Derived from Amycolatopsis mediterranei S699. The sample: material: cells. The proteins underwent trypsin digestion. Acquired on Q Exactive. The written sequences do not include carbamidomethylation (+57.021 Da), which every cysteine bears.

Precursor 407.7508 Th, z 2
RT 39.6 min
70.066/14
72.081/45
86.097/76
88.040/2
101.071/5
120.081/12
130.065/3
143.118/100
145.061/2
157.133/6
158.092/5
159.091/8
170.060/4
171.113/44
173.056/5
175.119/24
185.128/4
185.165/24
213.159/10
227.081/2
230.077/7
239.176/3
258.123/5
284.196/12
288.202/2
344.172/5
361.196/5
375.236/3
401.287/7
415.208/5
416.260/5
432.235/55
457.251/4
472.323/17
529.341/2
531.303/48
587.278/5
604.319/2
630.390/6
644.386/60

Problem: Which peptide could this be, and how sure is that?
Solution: AVLVAWR
Probability: 0.99

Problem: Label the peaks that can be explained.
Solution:
mz,ion
175.119,y1
361.196,y2
432.235,y3
531.303,y4
644.386,y5
171.113,b2
284.196,b3
158.092,y1-NH3
344.172,y2-NH3
415.208,y3-NH3
143.118,a2
185.165,internal-VL-CO
213.159,internal-VL
258.123,internal-AW
72.081,immonium V
86.097,immonium L/I
159.091,immonium W

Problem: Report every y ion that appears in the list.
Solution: y1, y2, y3, y4 and y5.